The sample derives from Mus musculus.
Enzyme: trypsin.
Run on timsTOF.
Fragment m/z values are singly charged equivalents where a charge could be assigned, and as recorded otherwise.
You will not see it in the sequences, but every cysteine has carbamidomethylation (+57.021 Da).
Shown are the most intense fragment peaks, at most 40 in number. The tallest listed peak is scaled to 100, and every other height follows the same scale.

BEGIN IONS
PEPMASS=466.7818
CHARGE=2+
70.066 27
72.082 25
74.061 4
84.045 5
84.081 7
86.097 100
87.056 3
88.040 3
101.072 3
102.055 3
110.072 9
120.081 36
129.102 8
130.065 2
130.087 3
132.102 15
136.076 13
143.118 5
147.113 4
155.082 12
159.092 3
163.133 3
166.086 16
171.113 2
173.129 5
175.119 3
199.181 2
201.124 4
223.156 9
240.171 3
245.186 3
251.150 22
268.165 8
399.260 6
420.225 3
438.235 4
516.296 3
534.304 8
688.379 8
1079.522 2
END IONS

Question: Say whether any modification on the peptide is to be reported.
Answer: None.

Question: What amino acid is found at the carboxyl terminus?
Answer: L/I, leucine or isoleucine.

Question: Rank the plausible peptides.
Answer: HLPSVPGLL
Confidence: good

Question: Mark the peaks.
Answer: P immonium at 70.066, V immonium at 72.082, L/I immonium at 86.097, H immonium at 110.072, y1 at 132.102, int. GL-CO at 143.118, int. PG at 155.082, int. GL at 171.113, a2 at 223.156, y2 at 245.186, b2 at 251.150, int. PGL at 268.165, y4 at 399.260, int. PSVPG at 438.235, b5-H2O at 516.296, b5 at 534.304, b7 at 688.379

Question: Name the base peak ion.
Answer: m/z 86.097 is labelled L/I immonium, which refers to the immonium ion of leucine or isoleucine.

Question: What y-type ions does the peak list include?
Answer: y1, y2 and y4.

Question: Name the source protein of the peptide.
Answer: Amine oxidase [flavin-containing] B (Maob, Q8BW75), residues 485 to 493.

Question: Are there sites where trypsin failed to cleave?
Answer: No, none.